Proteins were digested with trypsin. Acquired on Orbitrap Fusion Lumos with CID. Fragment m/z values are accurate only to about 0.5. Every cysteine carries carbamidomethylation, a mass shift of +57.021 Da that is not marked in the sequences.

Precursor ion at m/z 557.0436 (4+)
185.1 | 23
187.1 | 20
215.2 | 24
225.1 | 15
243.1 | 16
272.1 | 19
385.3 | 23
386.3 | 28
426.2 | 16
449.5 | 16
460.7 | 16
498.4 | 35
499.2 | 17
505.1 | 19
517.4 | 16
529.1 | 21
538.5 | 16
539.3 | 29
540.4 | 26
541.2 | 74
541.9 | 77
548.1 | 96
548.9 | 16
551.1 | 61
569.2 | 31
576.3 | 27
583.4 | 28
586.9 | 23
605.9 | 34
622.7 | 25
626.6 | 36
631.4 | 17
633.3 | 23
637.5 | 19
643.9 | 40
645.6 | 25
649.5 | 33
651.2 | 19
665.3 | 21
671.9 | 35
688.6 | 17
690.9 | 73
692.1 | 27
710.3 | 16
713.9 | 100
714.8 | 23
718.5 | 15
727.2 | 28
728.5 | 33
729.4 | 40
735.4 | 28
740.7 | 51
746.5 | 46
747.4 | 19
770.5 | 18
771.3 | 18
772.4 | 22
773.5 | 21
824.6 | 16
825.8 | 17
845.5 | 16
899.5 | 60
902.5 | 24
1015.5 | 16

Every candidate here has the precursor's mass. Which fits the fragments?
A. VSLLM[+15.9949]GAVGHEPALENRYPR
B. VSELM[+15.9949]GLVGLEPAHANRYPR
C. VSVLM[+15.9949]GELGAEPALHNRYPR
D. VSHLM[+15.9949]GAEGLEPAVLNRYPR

Pick B, VSELM[+15.9949]GLVGLEPAHANRYPR. Matching the b and y ions to the spectrum gives 5 for A, 16 for B, 10 for C and 6 for D.

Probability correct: 0.99
Assigned peaks:
272.1,y2
605.9,y10++
690.9,y12++
740.7,y13++
825.8,y15++
551.1,y15+++
637.5,y17+++
187.1,b2
576.3,b5
633.3,b6
746.5,b7
845.5,b8
902.5,b9
1015.5,b10
728.5,b7-H2O
747.4,b7 M+1